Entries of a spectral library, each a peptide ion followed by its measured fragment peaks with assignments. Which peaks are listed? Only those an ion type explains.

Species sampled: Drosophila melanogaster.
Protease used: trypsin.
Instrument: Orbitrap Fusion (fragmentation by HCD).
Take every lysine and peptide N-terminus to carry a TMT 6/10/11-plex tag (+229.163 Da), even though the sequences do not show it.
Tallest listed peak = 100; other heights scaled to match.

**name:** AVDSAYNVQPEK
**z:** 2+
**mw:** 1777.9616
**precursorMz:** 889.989
#m/z	相対強度	帰属
136.08	6	immonium Y
230.17	78	tag ion
273.21	18	a1
301.21	40	b1
372.28	8	a2
376.27	45	y1
400.27	17	b2
505.32	7	y2
515.30	64	b3
602.33	25	b4
602.37	100	y3
645.38	14	a5
655.36	5	b5-H2O
673.37	35	b5
712.42	7	y4-H2O
713.40	17	y4-NH3
730.43	13	y4
808.44	9	a6
829.50	7	y5
836.43	24	b6
922.48	6	a7
943.54	9	y6
950.48	42	b7
1021.55	5	a8
1049.55	22	b8
1177.60	15	b9
1264.67	5	y9
//
Estimated probability: 0.99

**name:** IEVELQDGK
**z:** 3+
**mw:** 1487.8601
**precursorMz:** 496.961
#m/z	相対強度	帰属
217.15	2	y2²⁺
230.17	23	tag ion
242.15	3	int. LQ
244.09	3	int. QD
315.26	6	a1
329.69	8	y4-H2O²⁺
343.25	12	b1
376.28	14	y1
433.30	57	y2
444.30	6	a2
472.30	58	b2
530.31	4	y3-H2O
543.37	10	a3
548.32	55	y3
571.36	47	b3
658.37	3	y4-H2O
659.36	21	y4-NH3
672.41	20	a4
676.38	12	y4
682.40	2	b4-H2O
700.41	100	b4
785.50	3	a5
789.47	2	y5
813.49	10	b5
//
Estimated probability: 0.99

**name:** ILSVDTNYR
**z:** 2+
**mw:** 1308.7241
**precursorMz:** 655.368
#m/z	相対強度	帰属
136.08	14	immonium Y
158.09	7	y1-NH3
175.12	23	y1
216.10	4	int. TN
230.17	100	tag ion
315.26	39	a1
321.16	11	y2-NH3
338.18	5	y2
343.25	46	b1
435.20	6	y3-NH3
456.34	25	b2
525.36	5	b3-H2O
543.37	21	b3
553.27	68	y4
642.44	10	b4
668.30	5	y5
757.46	46	b5
854.40	16	y7
858.51	8	b6
967.48	32	y8
972.56	12	b7
//
Estimated probability: 0.99

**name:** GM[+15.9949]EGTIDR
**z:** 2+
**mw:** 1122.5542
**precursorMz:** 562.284
#m/z	相対強度	帰属
158.09	3	y1-NH3
175.12	25	y1
230.17	7	tag ion
273.12	5	y2-NH3
287.19	3	b1
290.15	1	y2
370.23	1	b2-CH4SO
403.23	2	y3
499.27	4	b3-CH4SO
530.28	100	parent-CH4SO²⁺
556.29	3	b4-CH4SO
657.34	10	b5-CH4SO
690.34	4	y6
721.34	2	b5
770.42	3	b6-CH4SO
773.38	1	y7-CH4SO
885.45	13	b7-CH4SO
//
Estimated probability: 0.99

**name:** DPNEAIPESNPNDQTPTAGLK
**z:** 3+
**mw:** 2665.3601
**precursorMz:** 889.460
#m/z	相対強度	帰属
171.11	4	int. GL
181.10	4	int. TP-H2O
199.11	10	int. TP
212.10	13	int. PN
227.10	12	int. PE
230.17	19	tag ion
296.12	4	int. PES-H2O
314.13	6	int. PES
327.13	19	int. PND
345.20	34	b1
376.28	33	y1
408.26	5	y6²⁺
412.18	5	int. PNEA
428.18	10	int. PESN
455.19	9	int. PNDQ
489.36	9	y2
546.38	40	y3
556.24	4	int. PNDQT
556.29	9	b3
617.42	25	y4
657.34	9	a4
685.34	44	b4
718.47	15	y5
728.38	14	a5
756.37	100	b5
797.51	5	y6-H2O
815.52	87	y6
841.46	20	a6
869.46	80	b6
916.57	12	y7
1044.62	4	y8
1095.55	5	b8
1296.63	5	b10
//
Estimated probability: 0.99